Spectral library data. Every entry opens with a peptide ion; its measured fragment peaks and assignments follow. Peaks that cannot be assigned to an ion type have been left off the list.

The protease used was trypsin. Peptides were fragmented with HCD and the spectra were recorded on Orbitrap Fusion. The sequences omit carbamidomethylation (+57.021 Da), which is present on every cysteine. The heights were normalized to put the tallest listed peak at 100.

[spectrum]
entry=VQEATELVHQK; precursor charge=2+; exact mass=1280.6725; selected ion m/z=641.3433
m/e,RelativeIntensity [%],Annotation
129.102,15,y(1)-H2O
130.086,7,y(1)-NH3
147.112,14,y(1)
200.139,7,a(2)
211.107,40,b(2)-NH3
228.134,96,b(2)
231.097,3,TE internal
257.160,6,y(2)-H2O
258.108,12,QE internal
258.144,12,y(2)-NH3
266.124,7,HQ internal
275.171,18,y(2)
329.145,6,QEA internal
340.150,4,b(3)-NH3
357.177,31,b(3)
412.230,49,y(3)
428.213,7,b(4)
511.298,17,y(4)
518.773,3,y(9)-H2O++
582.803,18,y(10)-H2O++
583.299,24,y(10)-NH3++
591.808,11,y(10)++
624.381,13,y(5)
632.338,4,p-H2O++
753.424,15,y(6)
771.389,4,b(7)
854.471,36,y(7)
925.507,44,y(8)
1007.513,4,b(9)
1036.538,16,y(9)-H2O
1054.550,100,y(9)
1165.581,7,y(10)-NH3
ID confidence: very strong, 99%

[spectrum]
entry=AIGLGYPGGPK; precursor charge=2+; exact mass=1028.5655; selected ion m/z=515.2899
m/e,RelativeIntensity [%],Annotation
129.102,13,y(1)-H2O
136.076,30,imm. Y
147.113,13,y(1)
157.134,100,a(2)
185.129,55,b(2)
242.150,23,b(3)
244.166,7,y(2)
455.261,26,y(5)
675.346,35,y(7)
788.431,10,y(8)
845.450,66,y(9)
ID confidence: strong, 95%

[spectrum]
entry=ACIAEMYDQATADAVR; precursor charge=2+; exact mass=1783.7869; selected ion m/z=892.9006
m/e,RelativeIntensity [%],Annotation
175.118,65,y(1)
232.075,100,b(2)
314.171,18,IAE internal
345.159,50,b(3)
345.224,45,y(3)
460.252,19,y(4)
531.289,17,y(5)
545.237,17,b(5)
632.335,21,y(6)
703.371,28,y(7)
831.430,38,y(8)
946.458,63,y(9)
1109.519,82,y(10)
1240.567,68,y(11)
1369.604,48,y(12)
1440.640,61,y(13)
1553.724,19,y(14)
ID confidence: very strong, 99%

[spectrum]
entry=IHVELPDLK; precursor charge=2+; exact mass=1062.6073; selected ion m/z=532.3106
m/e,RelativeIntensity [%],Annotation
102.055,7,imm. E
110.071,27,imm. H
129.102,55,y(1)-H2O
130.086,24,y(1)-NH3
147.112,52,y(1)
223.155,9,a(2)
242.186,10,y(2)-H2O
251.150,27,b(2)
260.196,100,y(2)
350.218,10,b(3)
461.249,19,b(4)-H2O
472.276,52,y(4)
479.261,23,b(4)
523.305,21,p-H2O++
574.333,13,b(5)-H2O
585.360,16,y(5)
592.345,26,b(5)
786.413,18,b(7)-H2O
804.424,20,b(7)
ID confidence: very strong, 98%

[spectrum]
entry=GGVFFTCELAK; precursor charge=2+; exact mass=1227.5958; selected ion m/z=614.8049
m/e,RelativeIntensity [%],Annotation
120.081,100,imm. F
129.102,19,y(1)-H2O
147.113,24,y(1)
186.124,14,a(3)
200.139,44,y(2)-H2O
214.119,59,b(3)
333.193,15,a(4)
361.186,13,b(4)
499.245,13,y(8)-H2O++
620.308,15,y(5)
721.355,64,y(6)
868.423,86,y(7)
1015.491,51,y(8)
ID confidence: very strong, 99%